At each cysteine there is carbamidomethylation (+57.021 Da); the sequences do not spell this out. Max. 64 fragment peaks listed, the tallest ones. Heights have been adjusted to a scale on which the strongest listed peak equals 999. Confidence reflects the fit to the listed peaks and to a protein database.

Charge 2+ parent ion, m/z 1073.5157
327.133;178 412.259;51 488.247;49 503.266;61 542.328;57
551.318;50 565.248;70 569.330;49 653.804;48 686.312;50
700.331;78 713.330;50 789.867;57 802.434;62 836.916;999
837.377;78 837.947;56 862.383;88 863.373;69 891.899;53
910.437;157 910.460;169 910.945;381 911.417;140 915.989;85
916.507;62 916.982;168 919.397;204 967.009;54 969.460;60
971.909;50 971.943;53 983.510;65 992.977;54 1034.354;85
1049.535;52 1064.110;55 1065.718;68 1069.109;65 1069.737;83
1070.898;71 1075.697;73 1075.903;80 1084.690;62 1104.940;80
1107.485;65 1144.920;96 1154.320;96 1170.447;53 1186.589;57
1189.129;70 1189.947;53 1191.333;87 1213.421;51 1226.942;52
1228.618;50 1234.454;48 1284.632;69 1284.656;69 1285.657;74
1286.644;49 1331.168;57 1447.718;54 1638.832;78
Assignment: YYFPQYGPFSDATFTTLK
Assignment confidence: good, 90%
Theoretical neutral mass: 2145.0095 Da; Precursor mass error: +3.4 ppm; Matched intensity: 32%; Bonds covered: 6 of 17; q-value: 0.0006; Organism: Candidatus Lokiarchaeum; Precursor neutral mass: 2145.017 Da; Residues the ladder does not order: P4-Q5, P8-F9, S10-K18
Identified fragments:
327.133;178 [b2] 412.259;51 [?] 488.247;49 [?] 503.266;61 [?] 542.328;57 [?]
551.318;50 [?] 565.248;70 [?] 569.330;49 [?] 653.804;48 [?] 686.312;50 [?]
700.331;78 [?] 713.330;50 [?] 789.867;57 [?] 802.434;62 [?] 836.916;999 [y15++]
837.377;78 [?] 837.947;56 [?] 862.383;88 [b6] 863.373;69 [?] 891.899;53 [?]
910.437;157 [?] 910.460;169 [y16++] 910.945;381 [?] 911.417;140 [?] 915.989;85 [?]
916.507;62 [?] 916.982;168 [?] 919.397;204 [b7] 967.009;54 [?] 969.460;60 [?]
971.909;50 [?] 971.943;53 [?] 983.510;65 [y9] 992.977;54 [?] 1034.354;85 [?]
1049.535;52 [?] 1064.110;55 [?] 1065.718;68 [?] 1069.109;65 [?] 1069.737;83 [?]
1070.898;71 [?] 1075.697;73 [?] 1075.903;80 [?] 1084.690;62 [?] 1104.940;80 [?]
1107.485;65 [?] 1144.920;96 [?] 1154.320;96 [?] 1170.447;53 [?] 1186.589;57 [?]
1189.129;70 [?] 1189.947;53 [?] 1191.333;87 [?] 1213.421;51 [?] 1226.942;52 [?]
1228.618;50 [?] 1234.454;48 [?] 1284.632;69 [?] 1284.656;69 [y12] 1285.657;74 [y12 13C]
1286.644;49 [?] 1331.168;57 [?] 1447.718;54 [y13] 1638.832;78 [?]

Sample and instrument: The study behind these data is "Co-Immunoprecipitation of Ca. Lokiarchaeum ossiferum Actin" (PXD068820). Species of origin: Candidatus Lokiarchaeum ossiferum. Sample details: material: formaldehyde-crosslinked cell lysate; treatment: anti-Lokiactin antibody pull-down; extract: immunoprecipitation, on-bead digest. Enzymatic digestion was performed using trypsin. Analysis was carried out on timsTOF HT.